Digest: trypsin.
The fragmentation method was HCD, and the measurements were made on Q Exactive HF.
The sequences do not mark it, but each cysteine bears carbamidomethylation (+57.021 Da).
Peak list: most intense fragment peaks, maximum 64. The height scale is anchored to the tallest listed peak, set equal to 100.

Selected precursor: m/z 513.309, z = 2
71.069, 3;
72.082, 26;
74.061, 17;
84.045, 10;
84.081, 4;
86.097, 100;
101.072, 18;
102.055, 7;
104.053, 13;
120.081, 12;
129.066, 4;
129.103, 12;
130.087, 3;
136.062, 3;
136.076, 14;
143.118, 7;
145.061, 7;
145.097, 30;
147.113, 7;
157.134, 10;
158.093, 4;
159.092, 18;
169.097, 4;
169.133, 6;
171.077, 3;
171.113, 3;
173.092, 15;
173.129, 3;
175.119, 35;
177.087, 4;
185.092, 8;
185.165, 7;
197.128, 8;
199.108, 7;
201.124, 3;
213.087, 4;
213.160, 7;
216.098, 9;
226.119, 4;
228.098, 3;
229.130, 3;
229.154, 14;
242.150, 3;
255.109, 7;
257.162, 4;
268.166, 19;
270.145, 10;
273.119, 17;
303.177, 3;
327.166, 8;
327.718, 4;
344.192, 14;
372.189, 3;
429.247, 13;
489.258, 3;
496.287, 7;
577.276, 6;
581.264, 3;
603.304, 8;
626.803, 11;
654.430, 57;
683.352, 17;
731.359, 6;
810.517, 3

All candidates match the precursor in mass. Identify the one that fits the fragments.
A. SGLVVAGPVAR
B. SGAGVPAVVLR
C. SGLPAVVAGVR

Choice B (SGAGVPAVVLR). Ion matches (b and y): 2 for A, 8 for B and 2 for C.

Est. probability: 0.98
Fragment annotation:
mz,ion
175.12,y_1
654.43,y_6
327.72,y_6^2
810.52,y_8
145.06,b_2
216.10,b_3
273.12,b_4
372.19,b_5
158.09,y_1-NH3
255.11,b_4-H2O
344.19,a_5
268.17,VPA internal
72.08,immonium V
86.10,immonium L/I